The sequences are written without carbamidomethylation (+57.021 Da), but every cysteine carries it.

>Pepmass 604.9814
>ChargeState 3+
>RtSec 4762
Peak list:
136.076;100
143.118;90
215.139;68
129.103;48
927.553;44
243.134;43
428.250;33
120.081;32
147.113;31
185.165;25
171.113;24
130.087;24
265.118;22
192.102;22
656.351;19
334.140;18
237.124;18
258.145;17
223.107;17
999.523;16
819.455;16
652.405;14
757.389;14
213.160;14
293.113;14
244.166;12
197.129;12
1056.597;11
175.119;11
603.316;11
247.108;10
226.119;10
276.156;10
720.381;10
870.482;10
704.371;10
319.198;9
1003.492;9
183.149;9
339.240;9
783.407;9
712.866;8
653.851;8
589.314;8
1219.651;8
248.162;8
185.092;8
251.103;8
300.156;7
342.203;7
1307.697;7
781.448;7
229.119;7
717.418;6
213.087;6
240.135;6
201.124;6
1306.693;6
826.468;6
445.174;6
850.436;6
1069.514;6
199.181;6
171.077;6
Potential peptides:
- IEYTSYEPLKEAIEK (almost certain, 99%)
PTMs: none; Calculated monoisotopic mass: 1811.9193 Da; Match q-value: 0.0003; Measured neutral mass: 1811.922 Da; Order not shown by the fragments: P8-L9, E11-I13
Fragment matches:
ion	m/z
y1	147.113
y2	276.156
y5	589.314
y6	717.418
y8	927.553
y9	1056.597
y10	1219.651
y11	1306.693
y11 2+	653.851
y12 2+	704.371
y14 2+	850.436
b2	243.134
y1-H2O	129.103
y1-NH3	130.087
y2-H2O	258.145
a2	215.139
int(PLK)	339.240
int(PLKEAI)	652.405
imm(Y)	136.076
y11 isotope	1307.697

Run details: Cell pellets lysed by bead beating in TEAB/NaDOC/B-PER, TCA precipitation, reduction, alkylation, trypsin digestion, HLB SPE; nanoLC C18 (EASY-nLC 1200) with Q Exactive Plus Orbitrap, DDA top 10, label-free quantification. The sample: organism: Clostridium kluyveri-dominated enrichment culture; material: cell pellet; medium: mineral medium. Enzyme: trypsin. The data were collected using HCD fragmentation.